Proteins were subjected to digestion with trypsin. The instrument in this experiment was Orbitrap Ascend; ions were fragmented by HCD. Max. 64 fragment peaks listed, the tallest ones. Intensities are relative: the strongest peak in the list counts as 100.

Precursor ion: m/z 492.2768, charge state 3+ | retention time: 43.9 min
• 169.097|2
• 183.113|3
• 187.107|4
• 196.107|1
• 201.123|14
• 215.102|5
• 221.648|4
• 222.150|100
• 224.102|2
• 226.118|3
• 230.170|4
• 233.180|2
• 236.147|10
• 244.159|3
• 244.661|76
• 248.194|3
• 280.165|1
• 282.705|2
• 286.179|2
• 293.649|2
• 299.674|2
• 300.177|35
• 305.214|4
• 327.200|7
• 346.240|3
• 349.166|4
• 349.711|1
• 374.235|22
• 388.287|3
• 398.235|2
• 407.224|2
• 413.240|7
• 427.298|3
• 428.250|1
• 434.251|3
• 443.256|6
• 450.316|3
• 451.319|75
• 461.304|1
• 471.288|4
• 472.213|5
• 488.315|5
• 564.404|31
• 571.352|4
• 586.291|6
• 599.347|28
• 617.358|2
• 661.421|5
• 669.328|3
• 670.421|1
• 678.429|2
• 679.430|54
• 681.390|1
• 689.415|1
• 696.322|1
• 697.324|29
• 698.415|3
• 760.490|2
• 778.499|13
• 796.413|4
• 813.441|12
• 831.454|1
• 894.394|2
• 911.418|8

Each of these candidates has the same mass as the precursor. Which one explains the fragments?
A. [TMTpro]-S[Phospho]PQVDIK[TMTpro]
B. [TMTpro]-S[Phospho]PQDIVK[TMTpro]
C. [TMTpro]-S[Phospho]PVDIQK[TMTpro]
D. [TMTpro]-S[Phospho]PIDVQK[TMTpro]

A, namely [TMTpro]-S[Phospho]PQVDIK[TMTpro].

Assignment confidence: 0.99
Labelled peaks: 187.107 [int VD-CO], 215.102 [int VD], 226.118 [int PQ], 282.705 [y2++], 305.214 [cleaved tag], 451.319 [y1], 471.288 [b2-H3PO4], 472.213 [b1], 564.404 [y2], 599.347 [b3-H3PO4], 661.421 [y3-H2O], 669.328 [a3], 679.430 [y3], 697.324 [b3], 698.415 [b4-H3PO4], 760.490 [y4-H2O], 778.499 [y4], 813.441 [b5-H3PO4], 894.394 [b5-NH3], 911.418 [b5]